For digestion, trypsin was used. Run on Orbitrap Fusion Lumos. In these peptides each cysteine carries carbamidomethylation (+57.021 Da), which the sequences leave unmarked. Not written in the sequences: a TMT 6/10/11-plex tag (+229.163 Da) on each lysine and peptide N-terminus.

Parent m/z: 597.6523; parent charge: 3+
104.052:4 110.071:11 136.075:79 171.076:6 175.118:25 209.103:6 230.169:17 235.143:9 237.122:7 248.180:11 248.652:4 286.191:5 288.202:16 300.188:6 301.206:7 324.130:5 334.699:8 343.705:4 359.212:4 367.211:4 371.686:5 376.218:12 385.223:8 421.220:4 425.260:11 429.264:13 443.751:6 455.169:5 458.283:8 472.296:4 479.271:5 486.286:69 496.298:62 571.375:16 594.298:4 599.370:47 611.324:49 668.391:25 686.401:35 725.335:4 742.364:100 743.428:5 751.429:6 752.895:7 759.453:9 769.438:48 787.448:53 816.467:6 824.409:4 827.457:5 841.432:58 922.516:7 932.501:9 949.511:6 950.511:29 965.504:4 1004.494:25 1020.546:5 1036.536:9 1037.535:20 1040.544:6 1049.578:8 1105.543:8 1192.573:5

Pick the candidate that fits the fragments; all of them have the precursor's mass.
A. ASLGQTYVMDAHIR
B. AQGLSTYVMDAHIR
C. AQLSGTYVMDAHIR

Result: B, AQGLSTYVMDAHIR.

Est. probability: 0.99
Annotated peaks:
104.052 → Imm-M
110.071 → Imm-H
136.075 → Imm-Y
175.118 → y1
209.103 → int AH
230.169 → intact tag
248.652 → y4^2
288.202 → y2
301.206 → b1
324.130 → int DAH
371.686 → y6^2
421.220 → y7^2
425.260 → y3
429.264 → b2
455.169 → int MDAH
479.271 → y4-17
486.286 → b3
496.298 → y4
571.375 → a4
594.298 → y5-17
599.370 → b4
611.324 → y5
668.391 → b5-18
686.401 → b5
725.335 → y6-17
742.364 → y6
759.453 → a6
769.438 → b6-18
787.448 → b6
824.409 → y7-17
841.432 → y7
922.516 → a7
932.501 → b7-18
950.511 → b7
1004.494 → y8
1049.578 → b8
1105.543 → y9
1192.573 → y10